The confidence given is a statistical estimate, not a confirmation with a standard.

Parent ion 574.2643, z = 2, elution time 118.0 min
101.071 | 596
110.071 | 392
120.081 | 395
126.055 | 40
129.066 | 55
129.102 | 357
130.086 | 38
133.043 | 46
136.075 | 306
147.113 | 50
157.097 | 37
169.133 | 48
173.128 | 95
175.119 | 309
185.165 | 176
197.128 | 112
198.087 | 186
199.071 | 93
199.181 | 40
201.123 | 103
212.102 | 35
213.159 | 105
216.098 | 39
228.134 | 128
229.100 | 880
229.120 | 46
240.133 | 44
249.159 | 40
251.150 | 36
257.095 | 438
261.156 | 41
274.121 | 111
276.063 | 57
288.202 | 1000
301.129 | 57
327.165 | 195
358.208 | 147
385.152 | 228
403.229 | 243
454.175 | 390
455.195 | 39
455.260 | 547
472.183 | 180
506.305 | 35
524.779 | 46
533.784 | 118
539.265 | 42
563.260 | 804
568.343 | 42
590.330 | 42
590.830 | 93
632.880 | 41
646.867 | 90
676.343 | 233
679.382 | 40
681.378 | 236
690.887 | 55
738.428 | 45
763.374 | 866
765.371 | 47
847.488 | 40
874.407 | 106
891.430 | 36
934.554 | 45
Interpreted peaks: 175.119 -> y1 +R, 288.202 -> y2 +L, 403.229 -> y3 +D, 563.260 -> y4 +C[Carbamidomethyl], 676.343 -> y5 +L, 763.374 -> y6 +S, 891.430 -> y7 +Q, 257.095 -> b2 +C[Pyro-carbamidomethyl]L, 385.152 -> b3 +Q, 472.183 -> b4 +S, 874.407 -> y7-NH3, 454.175 -> b4-H2O, 229.100 -> a2, 173.128 -> int SL-CO, 198.087 -> int QS-H2O, 201.123 -> int SL, 216.098 -> int QS, 229.120 -> int DL, 274.121 -> int LC[Carbamidomethyl], 276.063 -> int C[Carbamidomethyl]D, 101.071 -> immonium Q, 133.043 -> immonium C(cam)
Proposed peptide: C[Pyro-carbamidomethyl]LQSLC[Carbamidomethyl]DLR
Assignment confidence: 0.75

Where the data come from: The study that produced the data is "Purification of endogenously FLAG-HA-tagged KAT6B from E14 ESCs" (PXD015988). Species sampled: Mus musculus. Experimental condition: strain: E14 embryonic stem cells; material: nuclear extract; genotype: endogenous N-terminal FLAG-HA-tagged Kat6b; treatment: FLAG affinity purification, bait KAT6B; extract: anti-FLAG pull-down eluate, in-gel trypsin digest. Proteins were proteolysed with trypsin. Acquired on Orbitrap Fusion Lumos with HCD.